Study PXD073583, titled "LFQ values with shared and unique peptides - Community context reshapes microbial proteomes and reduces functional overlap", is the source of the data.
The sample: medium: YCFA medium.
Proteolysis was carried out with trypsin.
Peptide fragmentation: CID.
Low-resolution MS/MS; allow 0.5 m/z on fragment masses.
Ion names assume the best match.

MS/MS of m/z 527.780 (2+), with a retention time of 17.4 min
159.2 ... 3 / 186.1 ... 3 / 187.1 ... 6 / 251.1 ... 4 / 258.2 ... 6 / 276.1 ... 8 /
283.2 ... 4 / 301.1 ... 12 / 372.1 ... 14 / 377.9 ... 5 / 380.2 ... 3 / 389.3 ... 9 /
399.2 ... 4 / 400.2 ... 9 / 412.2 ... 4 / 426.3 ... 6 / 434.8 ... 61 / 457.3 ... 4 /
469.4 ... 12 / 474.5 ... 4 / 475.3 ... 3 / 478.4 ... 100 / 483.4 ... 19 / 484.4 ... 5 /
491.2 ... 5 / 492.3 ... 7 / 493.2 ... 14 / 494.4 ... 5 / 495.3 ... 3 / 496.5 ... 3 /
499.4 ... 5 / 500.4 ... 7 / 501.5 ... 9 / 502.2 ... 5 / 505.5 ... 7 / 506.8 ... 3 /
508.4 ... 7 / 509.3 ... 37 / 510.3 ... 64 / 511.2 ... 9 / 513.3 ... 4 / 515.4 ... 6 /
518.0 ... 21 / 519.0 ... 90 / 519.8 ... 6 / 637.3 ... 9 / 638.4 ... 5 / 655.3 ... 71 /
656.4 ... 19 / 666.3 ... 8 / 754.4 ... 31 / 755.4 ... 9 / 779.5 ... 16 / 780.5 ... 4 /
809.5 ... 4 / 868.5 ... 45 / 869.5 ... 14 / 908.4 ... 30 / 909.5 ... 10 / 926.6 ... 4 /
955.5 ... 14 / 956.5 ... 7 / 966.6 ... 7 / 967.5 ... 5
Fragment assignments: 159.2 a(2) | 187.1 b(2) | 258.2 y(2)-H2O | 276.1 y(2) | 283.2 b(3)-H2O | 301.1 b(3) | 389.3 y(3) | 400.2 b(4) | 434.8 y(7) 2+ | 469.4 y(8)-H2O 2+ | 478.4 y(8) 2+ | 509.3 y(4)-NH3 | 519.0 precursor-H2O 2+ | 637.3 y(5)-H2O | 638.4 y(5)-H2O iso1 | 655.3 y(5) | 656.4 y(5) iso1 | 666.3 b(6) | 754.4 y(6) | 755.4 y(6) iso1 | 779.5 b(7) | 780.5 b(7) iso1 | 868.5 y(7) | 869.5 y(7) iso1 | 908.4 b(8) | 909.5 b(8) iso1 | 955.5 y(8) | 956.5 y(8) iso1
Sequence: VSNVEHLEK
Posterior probability: 99%
PTMs: none; Calculated monoisotopic mass: 1053.5455 Da; Share of listed intensity explained: 69%; Backbone bonds with an ion: 7 of 8; Protein: Phosphate:Na+ symporter (SAMN02745229_03229, A0A1M6BVN1); Taxon: Butyrivibrio fibrisolvens; Stretches of unproven order: E5-H6